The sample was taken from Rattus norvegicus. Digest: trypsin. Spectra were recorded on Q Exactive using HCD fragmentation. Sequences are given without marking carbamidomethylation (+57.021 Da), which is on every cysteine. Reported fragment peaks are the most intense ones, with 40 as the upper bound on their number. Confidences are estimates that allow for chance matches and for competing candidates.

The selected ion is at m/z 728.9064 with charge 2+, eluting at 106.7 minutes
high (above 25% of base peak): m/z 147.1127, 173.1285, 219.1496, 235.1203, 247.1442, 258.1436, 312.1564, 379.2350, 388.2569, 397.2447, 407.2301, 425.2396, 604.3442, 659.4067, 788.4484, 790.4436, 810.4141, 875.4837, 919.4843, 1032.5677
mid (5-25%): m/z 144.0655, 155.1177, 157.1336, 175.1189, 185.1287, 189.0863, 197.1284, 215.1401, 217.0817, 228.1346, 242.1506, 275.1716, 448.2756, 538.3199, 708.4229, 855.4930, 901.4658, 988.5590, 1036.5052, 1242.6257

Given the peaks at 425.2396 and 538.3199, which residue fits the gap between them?
The separation is 113.0803, consistent with leucine or isoleucine (L/I) at residue mass 113.0841.

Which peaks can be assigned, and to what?
- y1, 147.11
- y5, 604.34
- y7, 790.44
- y8, 919.48
- y9, 1032.57
- b3, 312.16
- b4, 425.24
- b5, 538.32
- y8-H2O, 901.47
- b4-H2O, 407.23
- a2, 197.13
- a4, 397.24

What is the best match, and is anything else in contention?
[Gln->pyro-Glu]-QISILESVNTNKK
P(correct): 0.99
Not ruled out: none close

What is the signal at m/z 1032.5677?
The peak at m/z 1032.5677 is assigned to y9, which represents the last 9 residues (LESVNTNKK), charge 1+.

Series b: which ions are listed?
b3, b4 and b5.

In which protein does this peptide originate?
E3 UFM1-protein ligase 1 (Ufl1, B2GV24), residues 403 to 415; the same sequence is also encoded elsewhere (other genes: 1).

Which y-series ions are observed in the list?
y1, y5, y7, y8 and y9.